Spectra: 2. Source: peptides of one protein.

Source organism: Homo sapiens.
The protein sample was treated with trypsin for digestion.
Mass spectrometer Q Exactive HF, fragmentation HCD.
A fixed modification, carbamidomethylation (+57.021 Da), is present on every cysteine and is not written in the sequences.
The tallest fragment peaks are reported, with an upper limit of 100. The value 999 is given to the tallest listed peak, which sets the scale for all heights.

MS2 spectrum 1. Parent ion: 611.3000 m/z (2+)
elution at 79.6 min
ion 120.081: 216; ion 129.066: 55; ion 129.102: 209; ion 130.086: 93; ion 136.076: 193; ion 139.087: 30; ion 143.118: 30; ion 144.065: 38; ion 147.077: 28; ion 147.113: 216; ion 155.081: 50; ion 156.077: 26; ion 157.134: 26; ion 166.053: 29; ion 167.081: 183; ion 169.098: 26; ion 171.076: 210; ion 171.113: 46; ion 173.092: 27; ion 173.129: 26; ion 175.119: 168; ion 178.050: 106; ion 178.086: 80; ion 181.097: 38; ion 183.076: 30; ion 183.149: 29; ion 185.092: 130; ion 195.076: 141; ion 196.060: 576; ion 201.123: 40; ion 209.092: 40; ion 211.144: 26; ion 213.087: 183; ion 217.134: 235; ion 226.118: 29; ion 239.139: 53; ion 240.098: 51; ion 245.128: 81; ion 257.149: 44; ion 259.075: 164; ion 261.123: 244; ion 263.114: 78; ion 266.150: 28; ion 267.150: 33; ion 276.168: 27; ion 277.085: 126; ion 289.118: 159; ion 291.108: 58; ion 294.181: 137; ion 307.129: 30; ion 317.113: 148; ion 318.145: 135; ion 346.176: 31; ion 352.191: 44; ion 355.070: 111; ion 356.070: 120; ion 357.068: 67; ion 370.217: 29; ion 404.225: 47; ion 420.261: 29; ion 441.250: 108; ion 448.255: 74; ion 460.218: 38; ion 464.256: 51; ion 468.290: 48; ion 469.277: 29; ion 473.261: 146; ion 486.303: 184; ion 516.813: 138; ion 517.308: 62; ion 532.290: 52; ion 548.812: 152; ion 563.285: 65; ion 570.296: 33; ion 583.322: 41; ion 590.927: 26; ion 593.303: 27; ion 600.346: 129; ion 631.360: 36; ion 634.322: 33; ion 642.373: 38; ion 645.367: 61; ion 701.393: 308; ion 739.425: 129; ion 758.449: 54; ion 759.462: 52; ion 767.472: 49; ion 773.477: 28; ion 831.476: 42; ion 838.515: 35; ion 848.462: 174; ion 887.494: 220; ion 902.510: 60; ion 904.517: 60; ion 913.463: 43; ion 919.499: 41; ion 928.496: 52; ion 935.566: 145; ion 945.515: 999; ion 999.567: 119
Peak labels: 175.119 is y1 +R, 276.168 is y2 +T, 486.303 is y4 +PL, 600.346 is y5 +N, 701.393 is y6 +T, 848.462 is y7 +F, 945.515 is y8 +P, 473.261 is y8^2, 277.085 is b2 +EM(+15.99), 468.290 is y4-H2O, 469.277 is y4-NH3, 583.322 is y5-NH3, 928.496 is y8-NH3, 464.256 is y8-H2O^2, 213.087 is b2-CH4SO, 259.075 is b2-H2O, 346.176 is internal PFT, 460.218 is internal PFTN, 120.081 is F immonium
Putative peptide: EM(+15.99)PFTNPLTR (very high)

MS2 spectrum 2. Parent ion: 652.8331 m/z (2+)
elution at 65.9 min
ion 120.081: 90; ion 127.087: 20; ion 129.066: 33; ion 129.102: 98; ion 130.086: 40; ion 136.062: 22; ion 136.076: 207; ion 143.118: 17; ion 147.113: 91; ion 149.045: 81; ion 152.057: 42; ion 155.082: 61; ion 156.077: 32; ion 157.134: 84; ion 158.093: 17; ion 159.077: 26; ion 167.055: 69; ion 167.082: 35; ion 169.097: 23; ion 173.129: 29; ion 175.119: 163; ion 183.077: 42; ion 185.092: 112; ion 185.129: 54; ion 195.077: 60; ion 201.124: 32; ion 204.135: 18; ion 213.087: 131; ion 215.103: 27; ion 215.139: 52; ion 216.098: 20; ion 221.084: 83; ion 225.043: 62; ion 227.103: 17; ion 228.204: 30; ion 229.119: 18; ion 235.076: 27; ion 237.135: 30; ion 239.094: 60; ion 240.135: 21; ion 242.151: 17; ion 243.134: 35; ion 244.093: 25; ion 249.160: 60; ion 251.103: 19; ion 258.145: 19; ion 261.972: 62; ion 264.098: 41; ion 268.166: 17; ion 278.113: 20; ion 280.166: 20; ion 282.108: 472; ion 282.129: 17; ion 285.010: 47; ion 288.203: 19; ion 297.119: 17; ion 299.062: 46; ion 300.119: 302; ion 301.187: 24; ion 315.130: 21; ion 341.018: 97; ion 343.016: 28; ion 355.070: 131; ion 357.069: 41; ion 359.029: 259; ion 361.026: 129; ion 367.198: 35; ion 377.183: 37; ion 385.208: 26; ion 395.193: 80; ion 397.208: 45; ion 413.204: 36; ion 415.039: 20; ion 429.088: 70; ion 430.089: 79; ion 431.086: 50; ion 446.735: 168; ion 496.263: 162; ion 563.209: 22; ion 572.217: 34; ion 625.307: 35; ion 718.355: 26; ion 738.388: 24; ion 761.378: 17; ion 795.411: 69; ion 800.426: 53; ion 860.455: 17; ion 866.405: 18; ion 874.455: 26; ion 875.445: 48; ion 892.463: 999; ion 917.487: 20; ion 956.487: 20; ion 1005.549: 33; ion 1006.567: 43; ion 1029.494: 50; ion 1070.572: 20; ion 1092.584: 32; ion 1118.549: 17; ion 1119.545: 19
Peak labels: 175.119 is y1 +R, 496.263 is y4 +PSH, 625.307 is y5 +E, 738.388 is y6 +L, 795.411 is y7 +G, 892.463 is y8 +P, 446.735 is y8^2, 1005.549 is y9 +L, 1092.584 is y10 +S, 213.087 is b2 +DP, 300.119 is b3 +S, 413.204 is b4 +L, 158.093 is y1-NH3, 874.455 is y8-H2O, 875.445 is y8-NH3, 195.077 is b2-H2O, 282.108 is b3-H2O, 395.193 is b4-H2O, 185.092 is a2, 385.208 is a4, 127.087 is internal PG-CO, 155.082 is internal PG, 173.129 is internal SL-CO, 201.124 is internal SL, 215.139 is internal LE-CO, 227.103 is internal EP, 243.134 is internal LE, 268.166 is internal LPG, 397.208 is internal PGLE
Putative peptide: DPSLPGLEPSHR (very high)

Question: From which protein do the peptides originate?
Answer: Acyl-CoA dehydrogenase family member 10 (ACAD10, Q6JQN1).

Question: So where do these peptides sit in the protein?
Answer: DPSLPGLEPSHR (373-384), EMPFTNPLTR (607-616).

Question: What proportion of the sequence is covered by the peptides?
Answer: Sequence coverage: 22/1059 residues, 2%.